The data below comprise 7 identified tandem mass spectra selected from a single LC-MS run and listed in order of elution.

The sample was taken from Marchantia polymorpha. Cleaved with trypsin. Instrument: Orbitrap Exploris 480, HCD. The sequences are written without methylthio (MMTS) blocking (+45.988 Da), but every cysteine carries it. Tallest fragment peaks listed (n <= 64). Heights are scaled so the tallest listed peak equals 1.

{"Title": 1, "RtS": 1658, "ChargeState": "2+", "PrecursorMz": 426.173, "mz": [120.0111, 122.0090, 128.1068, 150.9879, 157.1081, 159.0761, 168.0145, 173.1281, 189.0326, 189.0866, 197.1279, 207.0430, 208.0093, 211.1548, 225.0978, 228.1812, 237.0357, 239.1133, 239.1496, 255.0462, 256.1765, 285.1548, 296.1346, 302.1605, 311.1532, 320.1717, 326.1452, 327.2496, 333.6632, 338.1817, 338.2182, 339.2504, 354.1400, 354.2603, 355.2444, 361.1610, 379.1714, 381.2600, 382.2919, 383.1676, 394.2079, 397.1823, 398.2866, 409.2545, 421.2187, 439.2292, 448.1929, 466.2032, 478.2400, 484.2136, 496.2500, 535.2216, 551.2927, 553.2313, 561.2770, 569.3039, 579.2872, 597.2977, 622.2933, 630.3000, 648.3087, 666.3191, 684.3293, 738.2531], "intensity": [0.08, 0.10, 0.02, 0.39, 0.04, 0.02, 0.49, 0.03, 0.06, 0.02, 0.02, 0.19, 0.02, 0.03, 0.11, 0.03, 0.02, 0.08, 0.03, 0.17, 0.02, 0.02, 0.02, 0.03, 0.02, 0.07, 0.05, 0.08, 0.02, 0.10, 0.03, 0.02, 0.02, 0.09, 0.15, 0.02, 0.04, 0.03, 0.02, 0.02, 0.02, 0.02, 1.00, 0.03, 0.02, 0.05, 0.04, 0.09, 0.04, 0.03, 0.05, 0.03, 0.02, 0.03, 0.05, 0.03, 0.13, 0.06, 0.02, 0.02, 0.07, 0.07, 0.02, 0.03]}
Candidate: LSHTGTSC - very high
Explained peaks:
168.0145: y1
173.1281: a2
237.0357: y2-H2O
255.0462: y2
296.1346: int HTG
320.1717: b3-H2O
326.1452: int SHT
333.6632: b7-H2O^2+
338.1817: b3
383.1676: int SHTG
397.1823: int HTGT
421.2187: b4-H2O
439.2292: b4
478.2400: b5-H2O
496.2500: b5
569.3039: a6
579.2872: b6-H2O
597.2977: b6
666.3191: b7-H2O
684.3293: b7
738.2531: y7

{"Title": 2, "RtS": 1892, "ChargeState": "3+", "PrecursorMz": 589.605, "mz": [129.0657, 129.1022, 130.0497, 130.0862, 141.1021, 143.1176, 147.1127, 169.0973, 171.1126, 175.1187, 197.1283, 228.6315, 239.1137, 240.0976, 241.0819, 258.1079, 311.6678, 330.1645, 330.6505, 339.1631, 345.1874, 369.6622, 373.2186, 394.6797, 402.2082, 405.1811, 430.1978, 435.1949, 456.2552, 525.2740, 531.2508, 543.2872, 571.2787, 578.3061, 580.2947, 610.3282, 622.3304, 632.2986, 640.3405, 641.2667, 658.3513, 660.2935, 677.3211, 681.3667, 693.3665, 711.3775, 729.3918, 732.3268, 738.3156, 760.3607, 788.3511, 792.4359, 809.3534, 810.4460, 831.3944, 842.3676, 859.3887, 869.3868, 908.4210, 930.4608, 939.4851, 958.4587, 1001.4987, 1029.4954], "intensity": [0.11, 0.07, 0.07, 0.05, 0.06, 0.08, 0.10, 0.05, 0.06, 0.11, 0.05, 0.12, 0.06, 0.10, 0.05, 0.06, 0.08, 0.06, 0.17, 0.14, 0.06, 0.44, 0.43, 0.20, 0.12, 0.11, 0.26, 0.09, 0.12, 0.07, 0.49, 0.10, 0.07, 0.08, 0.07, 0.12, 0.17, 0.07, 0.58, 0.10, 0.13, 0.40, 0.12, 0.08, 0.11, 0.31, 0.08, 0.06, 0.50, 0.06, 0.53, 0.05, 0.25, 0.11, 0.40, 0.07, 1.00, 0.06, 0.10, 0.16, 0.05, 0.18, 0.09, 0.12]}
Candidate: RSTGEEQAVAPST[Phospho]PTR - high
Explained peaks:
141.1021: int AP-CO
143.1176: int AV-CO
169.0973: int AP
171.1126: int AV
175.1187: y1
228.6315: y4-H3PO4^2+
240.0976: int EQ-H2O
258.1079: int EQ
330.6505: b6^2+
345.1874: b3
369.6622: y6^2+
373.2186: y3
394.6797: b7^2+
402.2082: b4
405.1811: y7^2+
430.1978: b8^2+
456.2552: y4-H3PO4
531.2508: b5
543.2872: y5-H3PO4
632.2986: a6
640.3405: y6-H3PO4
641.2667: y5
660.2935: b6
711.3775: y7-H3PO4
738.3156: y6
760.3607: a7
788.3511: b7
809.3534: y7
810.4460: y8-H3PO4
831.3944: a8
842.3676: b8-NH3
859.3887: b8
908.4210: y8
930.4608: a9
958.4587: b9
1001.4987: a10
1029.4954: b10

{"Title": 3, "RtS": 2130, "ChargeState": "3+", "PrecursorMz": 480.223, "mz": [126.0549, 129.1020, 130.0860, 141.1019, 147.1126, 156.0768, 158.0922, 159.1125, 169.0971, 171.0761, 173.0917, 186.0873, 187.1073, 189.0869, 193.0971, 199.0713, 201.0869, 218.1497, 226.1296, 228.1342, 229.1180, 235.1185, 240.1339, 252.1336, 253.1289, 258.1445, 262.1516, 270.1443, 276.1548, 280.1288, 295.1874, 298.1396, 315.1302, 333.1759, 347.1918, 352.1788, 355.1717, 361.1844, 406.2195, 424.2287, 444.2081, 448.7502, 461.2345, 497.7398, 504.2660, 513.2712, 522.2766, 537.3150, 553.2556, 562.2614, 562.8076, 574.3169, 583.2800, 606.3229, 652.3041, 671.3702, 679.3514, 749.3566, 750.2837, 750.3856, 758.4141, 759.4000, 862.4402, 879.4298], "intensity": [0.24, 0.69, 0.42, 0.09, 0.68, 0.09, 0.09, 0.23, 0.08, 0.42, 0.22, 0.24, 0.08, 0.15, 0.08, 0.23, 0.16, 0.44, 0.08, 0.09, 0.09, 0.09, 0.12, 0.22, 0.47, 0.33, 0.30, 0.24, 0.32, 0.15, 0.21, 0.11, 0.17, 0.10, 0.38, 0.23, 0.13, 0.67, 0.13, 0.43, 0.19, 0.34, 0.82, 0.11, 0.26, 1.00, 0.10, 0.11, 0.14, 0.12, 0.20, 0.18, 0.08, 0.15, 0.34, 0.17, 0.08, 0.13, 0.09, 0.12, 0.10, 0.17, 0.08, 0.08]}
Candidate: ESVERS[Phospho]PLNAEK - very high
Explained peaks:
129.1020: y1-H2O
130.0860: y1-NH3
147.1126: y1
158.0922: int NA-CO
159.1125: int SV-CO
169.0971: int SV-H2O
173.0917: int AE-CO
186.0873: int NA
187.1073: int SV
189.0869: a2
199.0713: b2-H2O
201.0869: int AE
228.1342: int LN
229.1180: int VE
258.1445: y2-H2O
276.1548: y2
298.1396: b3-H2O
315.1302: int NAE
347.1918: y3
444.2081: y4-NH3
448.7502: y8-H3PO4^2+
461.2345: y4
497.7398: y8^2+
513.2712: y9-H3PO4^2+
553.2556: y9-H2O^2+
562.2614: y9^2+
562.8076: y10-H3PO4^2+
574.3169: y5
583.2800: b5-H2O
606.3229: y11-H3PO4^2+
671.3702: y6
750.2837: b6-H2O

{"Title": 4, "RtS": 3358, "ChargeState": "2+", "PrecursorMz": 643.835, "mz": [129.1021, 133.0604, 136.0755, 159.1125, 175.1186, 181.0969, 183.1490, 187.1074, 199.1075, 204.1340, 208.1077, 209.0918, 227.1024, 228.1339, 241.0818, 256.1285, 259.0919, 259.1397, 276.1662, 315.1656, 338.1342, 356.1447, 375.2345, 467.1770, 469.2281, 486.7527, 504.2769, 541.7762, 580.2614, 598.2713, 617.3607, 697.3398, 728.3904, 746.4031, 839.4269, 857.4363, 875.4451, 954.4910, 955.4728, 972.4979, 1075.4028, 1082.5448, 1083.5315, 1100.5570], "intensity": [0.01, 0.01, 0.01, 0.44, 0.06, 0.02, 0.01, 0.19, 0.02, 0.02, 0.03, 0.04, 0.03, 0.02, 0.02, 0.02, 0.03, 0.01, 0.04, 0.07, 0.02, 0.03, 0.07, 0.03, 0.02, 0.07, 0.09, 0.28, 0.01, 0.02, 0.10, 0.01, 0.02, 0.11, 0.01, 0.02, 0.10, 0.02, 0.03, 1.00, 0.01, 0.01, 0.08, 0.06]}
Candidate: SVQPEELEVTR - very high
Explained peaks:
159.1125: a2
175.1186: y1
187.1074: b2
199.1075: int PE-CO
209.0918: int PE-H2O
227.1024: int PE
228.1339: int VQ
241.0818: int EE-H2O
259.0919: int EE
259.1397: y2-NH3
276.1662: y2
315.1656: b3
338.1342: int PEE-H2O
356.1447: int PEE
375.2345: y3
469.2281: int PEEL
486.7527: y8^2+
504.2769: y4
541.7762: y9-H2O^2+
598.2713: int PEELE
617.3607: y5
697.3398: int PEELEV
728.3904: y6-H2O
746.4031: y6
857.4363: y7-H2O
875.4451: y7
954.4910: y8-H2O
955.4728: y8-NH3
972.4979: y8
1082.5448: y9-H2O
1083.5315: y9-NH3
1100.5570: y9

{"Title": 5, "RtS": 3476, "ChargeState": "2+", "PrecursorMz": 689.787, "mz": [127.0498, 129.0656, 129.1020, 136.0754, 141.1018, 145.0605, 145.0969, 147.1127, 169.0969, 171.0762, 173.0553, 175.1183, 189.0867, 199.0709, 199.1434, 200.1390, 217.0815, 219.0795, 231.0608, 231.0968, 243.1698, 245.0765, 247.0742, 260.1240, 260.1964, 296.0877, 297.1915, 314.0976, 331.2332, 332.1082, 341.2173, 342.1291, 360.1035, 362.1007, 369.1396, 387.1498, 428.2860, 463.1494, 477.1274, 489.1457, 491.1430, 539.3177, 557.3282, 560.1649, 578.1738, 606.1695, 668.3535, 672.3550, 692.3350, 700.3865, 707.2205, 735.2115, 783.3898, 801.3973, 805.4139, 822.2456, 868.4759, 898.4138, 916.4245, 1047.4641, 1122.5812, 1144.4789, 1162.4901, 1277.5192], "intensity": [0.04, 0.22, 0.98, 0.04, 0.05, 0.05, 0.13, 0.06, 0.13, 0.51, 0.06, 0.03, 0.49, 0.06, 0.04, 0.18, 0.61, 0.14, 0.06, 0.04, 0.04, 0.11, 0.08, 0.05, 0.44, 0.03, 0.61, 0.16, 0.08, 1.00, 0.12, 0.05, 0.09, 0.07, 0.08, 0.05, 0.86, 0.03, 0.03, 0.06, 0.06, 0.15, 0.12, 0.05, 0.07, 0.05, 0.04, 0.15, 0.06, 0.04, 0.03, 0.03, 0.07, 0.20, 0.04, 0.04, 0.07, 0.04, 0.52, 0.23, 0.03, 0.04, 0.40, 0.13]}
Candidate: TDDMDEDEPAKL - very high
Explained peaks:
141.1018: int PA-CO
169.0969: int PA
189.0867: a2
199.0709: b2-H2O
200.1390: int AK
217.0815: b2
219.0795: int DM-CO
231.0608: int DD
243.1698: y2-NH3
245.0765: int DE
247.0742: int DM
260.1964: y2
297.1915: int PAK
314.0976: b3-H2O
331.2332: y3
332.1082: b3
342.1291: int DEP
360.1035: int DED
362.1007: int DDM
428.2860: y4
463.1494: b4
477.1274: int DDMD
489.1457: int DEDE
491.1430: int DMDE
539.3177: y5-H2O
557.3282: y5
560.1649: b5-H2O
578.1738: b5
672.3550: y6
707.2205: b6
783.3898: y7-H2O
801.3973: y7
822.2456: b7
898.4138: y8-H2O
916.4245: y8
1047.4641: y9
1144.4789: y10-H2O
1162.4901: y10
1277.5192: y11

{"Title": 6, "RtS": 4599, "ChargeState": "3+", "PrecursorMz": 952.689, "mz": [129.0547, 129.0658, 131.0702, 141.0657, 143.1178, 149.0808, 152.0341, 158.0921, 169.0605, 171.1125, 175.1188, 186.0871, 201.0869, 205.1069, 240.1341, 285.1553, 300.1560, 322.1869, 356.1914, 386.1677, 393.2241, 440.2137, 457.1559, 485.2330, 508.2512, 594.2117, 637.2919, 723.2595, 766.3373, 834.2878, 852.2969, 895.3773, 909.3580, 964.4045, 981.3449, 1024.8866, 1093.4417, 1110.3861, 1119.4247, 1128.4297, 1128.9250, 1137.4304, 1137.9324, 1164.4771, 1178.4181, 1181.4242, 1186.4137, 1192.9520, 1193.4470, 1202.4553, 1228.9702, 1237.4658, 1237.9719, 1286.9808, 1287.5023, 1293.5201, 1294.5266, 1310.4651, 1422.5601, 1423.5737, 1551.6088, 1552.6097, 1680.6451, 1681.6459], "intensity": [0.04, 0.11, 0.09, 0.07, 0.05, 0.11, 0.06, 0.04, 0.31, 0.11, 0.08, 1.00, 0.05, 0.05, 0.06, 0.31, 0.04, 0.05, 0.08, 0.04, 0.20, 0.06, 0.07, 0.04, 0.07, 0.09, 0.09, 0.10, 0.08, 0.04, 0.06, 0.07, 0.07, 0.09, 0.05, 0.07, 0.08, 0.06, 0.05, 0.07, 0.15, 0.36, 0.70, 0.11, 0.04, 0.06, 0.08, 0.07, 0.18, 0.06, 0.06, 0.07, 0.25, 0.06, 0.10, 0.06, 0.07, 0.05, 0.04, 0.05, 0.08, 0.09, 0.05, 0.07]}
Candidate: GQVAEPEDDHEEEEAES[Phospho]EEEDAFR - very high
Explained peaks:
143.1178: int VA-CO
158.0921: a2
169.0605: b2-NH3
171.1125: int VA
175.1188: y1
186.0871: b2
201.0869: int AE
285.1553: b3
300.1560: int VAE
322.1869: y2
356.1914: b4
393.2241: y3
457.1559: int PEDD
485.2330: b5
508.2512: y4
594.2117: int PEDDH
637.2919: y5
723.2595: int PEDDHE
766.3373: y6
895.3773: y7
909.3580: y15-H3PO4^2+
964.4045: y8-H3PO4
981.3449: b17^2+
1093.4417: y9-H3PO4
1110.3861: b19^2+
1137.4304: y19-H3PO4^2+
1137.9324: y19-H3PO4^2+ isotope
1164.4771: y10-H3PO4
1186.4137: y19^2+
1237.4658: y21-H3PO4^2+
1293.5201: y11-H3PO4
1294.5266: y11-H3PO4 isotope
1422.5601: y12-H3PO4
1423.5737: y12-H3PO4 isotope
1551.6088: y13-H3PO4
1552.6097: y13-H3PO4 isotope
1680.6451: y14-H3PO4
1681.6459: y14-H3PO4 isotope

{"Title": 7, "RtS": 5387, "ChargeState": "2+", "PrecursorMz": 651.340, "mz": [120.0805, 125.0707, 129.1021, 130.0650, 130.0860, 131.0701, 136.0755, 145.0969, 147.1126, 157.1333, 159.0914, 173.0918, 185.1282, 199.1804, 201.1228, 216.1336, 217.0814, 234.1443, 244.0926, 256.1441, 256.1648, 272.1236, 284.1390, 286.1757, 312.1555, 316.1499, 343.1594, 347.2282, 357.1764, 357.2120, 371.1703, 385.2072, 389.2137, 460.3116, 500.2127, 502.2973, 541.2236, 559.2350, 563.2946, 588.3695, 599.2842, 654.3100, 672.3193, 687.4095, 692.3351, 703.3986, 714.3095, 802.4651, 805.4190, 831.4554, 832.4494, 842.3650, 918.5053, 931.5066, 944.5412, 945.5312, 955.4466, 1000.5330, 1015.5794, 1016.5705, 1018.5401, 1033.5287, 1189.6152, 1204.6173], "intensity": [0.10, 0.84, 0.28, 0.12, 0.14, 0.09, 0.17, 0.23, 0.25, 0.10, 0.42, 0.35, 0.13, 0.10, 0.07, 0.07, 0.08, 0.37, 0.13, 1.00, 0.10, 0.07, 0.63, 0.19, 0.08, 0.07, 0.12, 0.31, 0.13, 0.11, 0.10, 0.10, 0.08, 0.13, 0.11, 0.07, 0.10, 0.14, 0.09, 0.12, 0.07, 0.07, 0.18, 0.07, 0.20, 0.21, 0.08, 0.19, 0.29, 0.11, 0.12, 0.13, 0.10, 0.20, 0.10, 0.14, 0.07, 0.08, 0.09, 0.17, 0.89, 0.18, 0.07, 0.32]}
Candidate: PWSEVDQILSK - very high
Explained peaks:
129.1021: y1-H2O
130.0860: y1-NH3
147.1126: y1
159.0914: imm(W)
201.1228: int LS
216.1336: y2-H2O
217.0814: int SE
234.1443: y2
244.0926: int DQ
256.1441: a2
284.1390: b2
286.1757: y5-NH3^2+
316.1499: int SEV
343.1594: int VDQ
347.2282: y3
357.1764: int DQI
371.1703: b3
460.3116: y4
500.2127: b4
588.3695: y5
599.2842: b5
703.3986: y6
714.3095: b6
802.4651: y7
842.3650: b7
931.5066: y8
955.4466: b8
1000.5330: y9-H2O
1018.5401: y9
1204.6173: y10